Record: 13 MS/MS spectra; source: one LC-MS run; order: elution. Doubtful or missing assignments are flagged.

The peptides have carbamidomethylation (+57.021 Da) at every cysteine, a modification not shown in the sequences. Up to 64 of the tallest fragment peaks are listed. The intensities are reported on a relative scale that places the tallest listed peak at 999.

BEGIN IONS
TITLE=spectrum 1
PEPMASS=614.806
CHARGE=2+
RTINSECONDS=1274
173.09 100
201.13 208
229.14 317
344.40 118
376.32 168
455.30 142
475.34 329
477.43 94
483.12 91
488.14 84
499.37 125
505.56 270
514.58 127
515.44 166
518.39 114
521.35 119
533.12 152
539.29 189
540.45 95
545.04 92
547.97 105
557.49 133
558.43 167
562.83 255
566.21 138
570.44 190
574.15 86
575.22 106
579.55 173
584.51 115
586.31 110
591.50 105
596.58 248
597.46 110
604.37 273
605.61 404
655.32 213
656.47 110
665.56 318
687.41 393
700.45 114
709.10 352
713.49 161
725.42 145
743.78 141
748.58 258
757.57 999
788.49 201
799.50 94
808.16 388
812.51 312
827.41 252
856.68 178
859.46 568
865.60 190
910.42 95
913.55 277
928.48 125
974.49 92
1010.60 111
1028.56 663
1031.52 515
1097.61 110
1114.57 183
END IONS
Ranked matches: {"AEDTSTFTTKK": "99%"}
Marked peaks:
m/z 376.32: y3+
m/z 477.43: y4+
m/z 725.42: y6+
m/z 812.51: y7+
m/z 913.55: y8+
m/z 1028.56: y9+
m/z 579.55: y10++
m/z 201.13: b2+
m/z 1010.60: y9-H2O+
m/z 173.09: a2+
m/z 605.61: precursor-H2O++

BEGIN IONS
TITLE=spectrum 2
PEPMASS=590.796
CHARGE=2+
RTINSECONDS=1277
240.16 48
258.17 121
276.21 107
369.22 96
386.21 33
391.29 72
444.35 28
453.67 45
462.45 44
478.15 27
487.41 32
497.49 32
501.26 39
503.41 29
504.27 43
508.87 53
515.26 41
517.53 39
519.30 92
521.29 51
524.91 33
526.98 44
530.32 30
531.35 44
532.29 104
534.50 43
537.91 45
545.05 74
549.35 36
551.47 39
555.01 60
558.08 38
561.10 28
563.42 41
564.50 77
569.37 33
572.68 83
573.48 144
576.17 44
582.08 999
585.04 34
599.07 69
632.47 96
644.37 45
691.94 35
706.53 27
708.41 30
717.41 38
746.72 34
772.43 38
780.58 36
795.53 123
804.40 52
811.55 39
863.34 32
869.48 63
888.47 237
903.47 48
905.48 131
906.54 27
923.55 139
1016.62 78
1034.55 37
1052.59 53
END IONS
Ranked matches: {"QEQYLKDEK": "99%"}
Marked peaks:
m/z 276.21: y2+
m/z 391.29: y3+
m/z 519.30: y4+
m/z 632.47: y5+
m/z 795.53: y6+
m/z 923.55: y7+
m/z 1052.59: y8+
m/z 258.17: b2+
m/z 386.21: b3+
m/z 549.35: b4+
m/z 905.48: b7+
m/z 501.26: y4-H2O+
m/z 240.16: b2-H2O+
m/z 369.22: b3-NH3+
m/z 531.35: b4-H2O+
m/z 532.29: b4-NH3+
m/z 644.37: b5-H2O+
m/z 772.43: b6-H2O+
m/z 888.47: b7-NH3+
m/z 1016.62: b8-H2O+
m/z 521.29: a4+
m/z 582.08: precursor-H2O++

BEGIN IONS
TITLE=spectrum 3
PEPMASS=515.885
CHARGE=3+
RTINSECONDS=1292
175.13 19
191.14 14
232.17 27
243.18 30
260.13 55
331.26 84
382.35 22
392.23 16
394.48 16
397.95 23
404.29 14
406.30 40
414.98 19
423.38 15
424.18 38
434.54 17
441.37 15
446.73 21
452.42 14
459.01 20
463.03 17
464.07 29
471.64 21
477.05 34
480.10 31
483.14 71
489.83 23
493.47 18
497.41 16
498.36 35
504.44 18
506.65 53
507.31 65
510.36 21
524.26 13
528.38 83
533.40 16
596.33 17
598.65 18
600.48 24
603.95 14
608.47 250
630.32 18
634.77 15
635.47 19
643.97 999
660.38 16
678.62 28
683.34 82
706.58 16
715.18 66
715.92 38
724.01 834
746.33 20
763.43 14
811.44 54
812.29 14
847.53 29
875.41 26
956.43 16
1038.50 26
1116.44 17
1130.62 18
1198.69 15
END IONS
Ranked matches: {"VCACYETESDRR": "99%"}
Marked peaks:
m/z 382.35: y6++
m/z 446.73: y7++
m/z 528.38: y8++
m/z 643.97: y10++
m/z 724.01: y11++
m/z 483.14: y11+++
m/z 260.13: b2+
m/z 507.31: b8++
m/z 746.33: y6-NH3+
m/z 875.41: y7-NH3+
m/z 1038.50: y8-NH3+
m/z 498.36: b8-H2O++
m/z 232.17: a2+
m/z 331.26: y2+ or b3+
m/z 608.47: y9++ or b10++

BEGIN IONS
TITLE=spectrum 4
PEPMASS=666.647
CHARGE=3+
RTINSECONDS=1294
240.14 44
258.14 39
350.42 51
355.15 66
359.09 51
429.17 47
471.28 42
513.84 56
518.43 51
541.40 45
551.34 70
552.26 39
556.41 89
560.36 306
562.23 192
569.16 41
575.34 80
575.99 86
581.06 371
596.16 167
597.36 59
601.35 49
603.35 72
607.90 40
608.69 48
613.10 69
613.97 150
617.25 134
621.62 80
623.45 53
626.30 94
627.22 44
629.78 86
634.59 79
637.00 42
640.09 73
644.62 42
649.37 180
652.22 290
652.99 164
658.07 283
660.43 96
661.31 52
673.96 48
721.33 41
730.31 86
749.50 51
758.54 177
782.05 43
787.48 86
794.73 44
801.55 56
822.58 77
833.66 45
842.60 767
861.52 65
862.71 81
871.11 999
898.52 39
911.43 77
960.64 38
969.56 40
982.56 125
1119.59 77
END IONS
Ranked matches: unassigned

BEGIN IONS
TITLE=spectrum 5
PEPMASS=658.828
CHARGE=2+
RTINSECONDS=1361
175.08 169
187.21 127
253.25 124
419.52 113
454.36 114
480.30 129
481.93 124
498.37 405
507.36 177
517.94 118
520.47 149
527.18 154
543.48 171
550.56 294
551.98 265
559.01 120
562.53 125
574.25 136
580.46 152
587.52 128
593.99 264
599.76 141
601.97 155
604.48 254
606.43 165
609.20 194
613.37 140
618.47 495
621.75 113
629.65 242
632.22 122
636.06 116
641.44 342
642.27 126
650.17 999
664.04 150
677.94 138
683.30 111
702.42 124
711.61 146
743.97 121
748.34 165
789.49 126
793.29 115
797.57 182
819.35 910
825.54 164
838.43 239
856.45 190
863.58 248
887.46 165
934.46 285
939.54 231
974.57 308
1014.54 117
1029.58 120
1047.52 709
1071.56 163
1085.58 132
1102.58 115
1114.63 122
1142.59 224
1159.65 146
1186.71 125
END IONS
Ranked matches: no confident match

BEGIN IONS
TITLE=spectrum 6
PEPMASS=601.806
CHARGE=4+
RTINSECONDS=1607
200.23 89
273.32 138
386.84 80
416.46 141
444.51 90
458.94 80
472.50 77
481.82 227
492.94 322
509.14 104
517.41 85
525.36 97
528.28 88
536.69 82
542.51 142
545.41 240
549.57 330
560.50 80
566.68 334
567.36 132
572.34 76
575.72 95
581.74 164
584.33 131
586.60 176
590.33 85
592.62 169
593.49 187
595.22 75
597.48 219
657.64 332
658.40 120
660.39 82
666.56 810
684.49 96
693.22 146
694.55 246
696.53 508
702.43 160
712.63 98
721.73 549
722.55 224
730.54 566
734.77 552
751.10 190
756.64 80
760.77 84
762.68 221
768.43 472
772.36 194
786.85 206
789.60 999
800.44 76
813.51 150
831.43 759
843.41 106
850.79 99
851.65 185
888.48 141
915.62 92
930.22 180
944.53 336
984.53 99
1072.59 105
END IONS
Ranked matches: not identified

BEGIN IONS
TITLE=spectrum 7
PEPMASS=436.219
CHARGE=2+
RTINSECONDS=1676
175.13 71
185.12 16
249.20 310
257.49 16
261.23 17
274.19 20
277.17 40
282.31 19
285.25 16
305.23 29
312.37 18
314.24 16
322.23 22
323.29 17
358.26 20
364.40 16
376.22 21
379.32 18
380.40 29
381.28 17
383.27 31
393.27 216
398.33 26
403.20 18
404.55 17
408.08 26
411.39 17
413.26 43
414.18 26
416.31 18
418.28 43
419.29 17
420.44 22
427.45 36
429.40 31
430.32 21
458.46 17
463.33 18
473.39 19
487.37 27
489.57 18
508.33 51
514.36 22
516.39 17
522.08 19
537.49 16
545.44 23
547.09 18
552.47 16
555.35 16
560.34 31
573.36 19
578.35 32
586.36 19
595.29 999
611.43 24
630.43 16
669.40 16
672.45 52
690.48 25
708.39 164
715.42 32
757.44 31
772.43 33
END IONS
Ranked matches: {"YISDAFR": "98%"}
Marked peaks:
m/z 175.13: y1+
m/z 322.23: y2+
m/z 393.27: y3+
m/z 508.33: y4+
m/z 595.29: y5+
m/z 708.39: y6+
m/z 277.17: b2+
m/z 305.23: y2-NH3+
m/z 376.22: y3-NH3+
m/z 578.35: y5-NH3+
m/z 249.20: a2+

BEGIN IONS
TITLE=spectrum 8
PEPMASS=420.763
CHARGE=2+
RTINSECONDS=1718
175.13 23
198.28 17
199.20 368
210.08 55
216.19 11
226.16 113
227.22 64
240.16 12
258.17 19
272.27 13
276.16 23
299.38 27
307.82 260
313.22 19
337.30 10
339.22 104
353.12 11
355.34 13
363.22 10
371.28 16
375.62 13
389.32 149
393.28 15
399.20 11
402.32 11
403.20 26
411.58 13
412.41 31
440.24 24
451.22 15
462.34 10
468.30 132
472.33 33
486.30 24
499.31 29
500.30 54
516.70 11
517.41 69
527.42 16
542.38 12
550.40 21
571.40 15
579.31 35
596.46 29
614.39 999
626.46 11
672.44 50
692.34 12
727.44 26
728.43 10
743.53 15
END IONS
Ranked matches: {"LIPQLEK": "90%"}
Marked peaks:
m/z 276.16: y2+
m/z 389.32: y3+
m/z 517.41: y4+
m/z 614.39: y5+
m/z 307.82: y5++
m/z 727.44: y6+
m/z 227.22: b2+
m/z 499.31: y4-H2O+
m/z 500.30: y4-NH3+
m/z 596.46: y5-H2O+
m/z 199.20: a2+
m/z 728.43: y6+ iso1

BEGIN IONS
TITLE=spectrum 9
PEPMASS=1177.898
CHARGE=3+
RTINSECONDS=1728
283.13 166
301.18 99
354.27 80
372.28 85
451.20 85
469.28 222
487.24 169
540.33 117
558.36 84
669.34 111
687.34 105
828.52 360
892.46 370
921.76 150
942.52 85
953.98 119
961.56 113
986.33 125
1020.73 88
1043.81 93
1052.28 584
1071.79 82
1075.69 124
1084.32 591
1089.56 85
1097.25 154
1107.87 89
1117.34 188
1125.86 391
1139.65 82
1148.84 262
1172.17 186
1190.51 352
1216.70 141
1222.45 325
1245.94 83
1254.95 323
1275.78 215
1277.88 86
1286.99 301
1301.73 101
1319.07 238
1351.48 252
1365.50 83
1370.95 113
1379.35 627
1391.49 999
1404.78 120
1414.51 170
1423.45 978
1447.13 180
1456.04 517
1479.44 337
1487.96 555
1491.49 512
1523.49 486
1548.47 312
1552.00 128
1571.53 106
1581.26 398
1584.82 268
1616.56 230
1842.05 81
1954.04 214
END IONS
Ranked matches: {"AGATADAESGEEFEPVEAARPETPVKPM[Oxidation]TATEVK": "99%"}
Marked peaks:
m/z 892.46: y8+
m/z 1020.73: y9+
m/z 1216.70: y11+
m/z 1842.05: y17+
m/z 921.76: y17++
m/z 1084.32: y20++
m/z 1148.84: y21++
m/z 1222.45: y22++
m/z 1286.99: y23++
m/z 1351.48: y24++
m/z 1379.35: y25++
m/z 1423.45: y26++
m/z 1487.96: y27++
m/z 1523.49: y28++
m/z 1616.56: y30++
m/z 301.18: b4+
m/z 372.28: b5+
m/z 487.24: b6+
m/z 558.36: b7+
m/z 687.34: b8+
m/z 1089.56: b12+
m/z 1365.50: b14+
m/z 1043.81: b21++
m/z 1107.87: b22++
m/z 1954.04: y18-NH3+
m/z 1139.65: y21-H2O++
m/z 1277.88: y23-H2O++
m/z 283.13: b4-H2O+
m/z 354.27: b5-H2O+
m/z 469.28: b6-H2O+
m/z 540.33: b7-H2O+
m/z 669.34: b8-H2O+
m/z 942.52: b11-H2O+
m/z 1172.17: precursor-H2O+++

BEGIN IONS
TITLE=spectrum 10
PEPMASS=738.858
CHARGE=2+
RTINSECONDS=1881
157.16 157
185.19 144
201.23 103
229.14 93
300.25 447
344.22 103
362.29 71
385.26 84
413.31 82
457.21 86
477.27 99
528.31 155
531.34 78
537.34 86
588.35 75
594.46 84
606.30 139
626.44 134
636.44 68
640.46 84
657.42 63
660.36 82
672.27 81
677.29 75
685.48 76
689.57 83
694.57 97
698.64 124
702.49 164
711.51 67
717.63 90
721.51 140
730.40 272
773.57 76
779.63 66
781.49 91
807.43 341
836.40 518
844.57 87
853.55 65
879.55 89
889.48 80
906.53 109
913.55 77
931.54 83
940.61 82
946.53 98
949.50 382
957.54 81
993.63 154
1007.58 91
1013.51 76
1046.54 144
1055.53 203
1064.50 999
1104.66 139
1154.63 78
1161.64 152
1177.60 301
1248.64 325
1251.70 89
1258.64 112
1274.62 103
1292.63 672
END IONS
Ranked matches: {"ALDIDLTEEDTNK": "99%"}
Marked peaks:
m/z 362.29: y3+
m/z 477.27: y4+
m/z 606.30: y5+
m/z 836.40: y7+
m/z 949.50: y8+
m/z 1064.50: y9+
m/z 1177.60: y10+
m/z 1292.63: y11+
m/z 185.19: b2+
m/z 300.25: b3+
m/z 413.31: b4+
m/z 528.31: b5+
m/z 344.22: y3-H2O+
m/z 588.35: y5-H2O+
m/z 1046.54: y9-H2O+
m/z 1274.62: y11-H2O+
m/z 694.57: y12-H2O++
m/z 853.55: b8-H2O+
m/z 157.16: a2+
m/z 385.26: a4+

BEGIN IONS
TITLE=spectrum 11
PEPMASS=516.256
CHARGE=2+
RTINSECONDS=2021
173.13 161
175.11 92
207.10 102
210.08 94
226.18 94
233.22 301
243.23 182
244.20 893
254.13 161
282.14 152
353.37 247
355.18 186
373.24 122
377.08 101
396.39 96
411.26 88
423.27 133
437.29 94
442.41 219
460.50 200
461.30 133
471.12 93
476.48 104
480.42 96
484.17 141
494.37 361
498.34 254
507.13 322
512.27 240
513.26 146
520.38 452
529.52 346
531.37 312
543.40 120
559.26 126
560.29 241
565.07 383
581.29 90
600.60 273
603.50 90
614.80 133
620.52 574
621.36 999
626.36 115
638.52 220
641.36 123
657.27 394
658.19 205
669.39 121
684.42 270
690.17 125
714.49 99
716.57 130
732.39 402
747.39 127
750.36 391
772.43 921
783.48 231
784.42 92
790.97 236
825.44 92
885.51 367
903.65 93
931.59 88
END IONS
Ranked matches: {"[Gln->pyro-Glu]-QGLETFEPK": "98%"}
Marked peaks:
m/z 244.20: y2+
m/z 373.24: y3+
m/z 520.38: y4+
m/z 621.36: y5+
m/z 750.36: y6+
m/z 282.14: b3+
m/z 411.26: b4+
m/z 512.27: b5+
m/z 885.51: b8+
m/z 226.18: y2-H2O+
m/z 641.36: b6-H2O+
m/z 254.13: a3+
m/z 507.13: precursor-H2O++

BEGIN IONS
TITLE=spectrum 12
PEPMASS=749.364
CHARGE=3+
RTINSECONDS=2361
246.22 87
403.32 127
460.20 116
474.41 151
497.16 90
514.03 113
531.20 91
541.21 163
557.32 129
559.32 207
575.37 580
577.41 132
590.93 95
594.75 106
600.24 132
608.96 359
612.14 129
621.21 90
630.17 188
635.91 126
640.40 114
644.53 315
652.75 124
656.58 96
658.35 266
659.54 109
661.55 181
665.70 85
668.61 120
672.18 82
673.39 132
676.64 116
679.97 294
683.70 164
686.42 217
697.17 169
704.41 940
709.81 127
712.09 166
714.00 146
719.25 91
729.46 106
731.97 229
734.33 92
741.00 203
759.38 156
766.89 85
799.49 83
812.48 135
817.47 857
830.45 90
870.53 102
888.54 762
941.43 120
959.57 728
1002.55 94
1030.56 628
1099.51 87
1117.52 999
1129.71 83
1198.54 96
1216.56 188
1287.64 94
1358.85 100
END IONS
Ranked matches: {"TAGVDDVTAGDDVAAALETAVER": "99%"}
Marked peaks:
m/z 403.32: y3+
m/z 474.41: y4+
m/z 575.37: y5+
m/z 704.41: y6+
m/z 817.47: y7+
m/z 888.54: y8+
m/z 959.57: y9+
m/z 1030.56: y10+
m/z 1129.71: y11+
m/z 559.32: b6+
m/z 658.35: b7+
m/z 759.38: b8+
m/z 830.45: b9+
m/z 1002.55: b11+
m/z 1117.52: b12+
m/z 1216.56: b13+
m/z 608.96: b13++
m/z 1287.64: b14+
m/z 644.53: b14++
m/z 679.97: b15++
m/z 557.32: y5-H2O+
m/z 686.42: y6-H2O+
m/z 799.49: y7-H2O+
m/z 870.53: y8-H2O+
m/z 541.21: b6-H2O+
m/z 640.40: b7-H2O+
m/z 812.48: b9-H2O+
m/z 1099.51: b12-H2O+
m/z 1198.54: b13-H2O+
m/z 659.54: b7+ iso1

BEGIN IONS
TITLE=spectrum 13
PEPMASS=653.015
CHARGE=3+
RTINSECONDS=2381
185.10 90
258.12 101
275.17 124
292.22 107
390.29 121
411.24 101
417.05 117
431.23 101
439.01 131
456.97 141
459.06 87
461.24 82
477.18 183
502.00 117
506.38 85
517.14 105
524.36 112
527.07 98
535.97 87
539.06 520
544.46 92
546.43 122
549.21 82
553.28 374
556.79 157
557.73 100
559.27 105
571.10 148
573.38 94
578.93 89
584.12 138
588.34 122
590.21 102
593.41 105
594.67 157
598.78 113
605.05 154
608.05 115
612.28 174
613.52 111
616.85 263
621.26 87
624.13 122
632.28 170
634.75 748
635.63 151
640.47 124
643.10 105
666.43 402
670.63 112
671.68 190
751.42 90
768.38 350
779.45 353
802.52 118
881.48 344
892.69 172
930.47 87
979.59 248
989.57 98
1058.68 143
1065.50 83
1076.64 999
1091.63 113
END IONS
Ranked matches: {"LAYEYQIPSILLYDQK": "99%"}
Marked peaks:
m/z 275.17: y2+
m/z 553.28: y4+
m/z 666.43: y5+
m/z 779.45: y6+
m/z 892.69: y7+
m/z 979.59: y8+
m/z 1076.64: y9+
m/z 539.06: y9++
m/z 185.10: b2+
m/z 477.18: b4+
m/z 640.47: b5+
m/z 768.38: b6+
m/z 881.48: b7+
m/z 1065.50: b9+
m/z 390.29: y3+ or y6++

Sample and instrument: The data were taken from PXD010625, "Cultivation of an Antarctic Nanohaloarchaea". Sample details: run type: fraction series; organism: Candidatus Nanohaloarchaeum antarcticus with Halorubrum lacusprofundi (enrichment co-culture); material: cells (whole cell protein extract); extract: SDS-PAGE gel slice, in-gel trypsin digest; fraction: gel slice 95-175 kDa. Protein cleavage by trypsin. The spectra were recorded on Orbitrap Fusion Lumos. Expect fragment mass errors of up to 0.5 m/z.